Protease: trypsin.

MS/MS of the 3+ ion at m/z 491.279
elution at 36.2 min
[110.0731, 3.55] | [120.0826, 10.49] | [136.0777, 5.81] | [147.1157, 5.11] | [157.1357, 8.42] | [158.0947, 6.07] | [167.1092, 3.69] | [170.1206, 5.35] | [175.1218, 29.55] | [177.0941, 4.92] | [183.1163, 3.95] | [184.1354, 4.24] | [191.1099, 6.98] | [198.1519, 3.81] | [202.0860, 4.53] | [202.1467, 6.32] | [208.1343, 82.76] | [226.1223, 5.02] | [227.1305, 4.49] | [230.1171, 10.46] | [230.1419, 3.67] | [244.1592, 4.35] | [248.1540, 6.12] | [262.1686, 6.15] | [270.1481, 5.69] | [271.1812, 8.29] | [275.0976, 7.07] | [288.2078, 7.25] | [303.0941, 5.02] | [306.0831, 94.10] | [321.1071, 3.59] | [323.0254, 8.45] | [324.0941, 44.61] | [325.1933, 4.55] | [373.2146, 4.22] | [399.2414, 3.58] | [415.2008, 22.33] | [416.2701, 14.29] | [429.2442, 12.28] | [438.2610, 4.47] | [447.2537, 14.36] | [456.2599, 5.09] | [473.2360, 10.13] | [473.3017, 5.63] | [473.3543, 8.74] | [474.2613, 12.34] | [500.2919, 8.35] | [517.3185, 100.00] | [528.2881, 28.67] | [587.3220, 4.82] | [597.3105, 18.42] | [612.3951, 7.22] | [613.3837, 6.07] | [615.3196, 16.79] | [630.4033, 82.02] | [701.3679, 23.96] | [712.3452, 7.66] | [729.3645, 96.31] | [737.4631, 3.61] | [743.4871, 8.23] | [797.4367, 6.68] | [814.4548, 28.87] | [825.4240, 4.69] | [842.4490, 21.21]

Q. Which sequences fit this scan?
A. REELSNILTQLR
Confidence: almost certain, 99%

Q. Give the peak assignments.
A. [(175.1218, "y1"), (288.2078, "y2"), (416.2701, "y3"), (517.3185, "y4"), (630.4033, "y5"), (743.4871, "y6"), (415.2008, "b3"), (528.2881, "b4"), (615.3196, "b5"), (729.3645, "b6"), (842.4490, "b7"), (158.0947, "y1-17"), (271.1812, "y2-17"), (399.2414, "y3-17"), (500.2919, "y4-17"), (612.3951, "y5-18"), (597.3105, "b5-18"), (825.4240, "b7-17"), (587.3220, "a5"), (701.3679, "a6"), (814.4548, "a7"), (202.0860, "internal SN"), (230.1171, "internal TQ")]

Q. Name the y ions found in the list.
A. y1, y2, y3, y4, y5 and y6.

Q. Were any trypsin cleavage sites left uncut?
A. 1, namely after R1.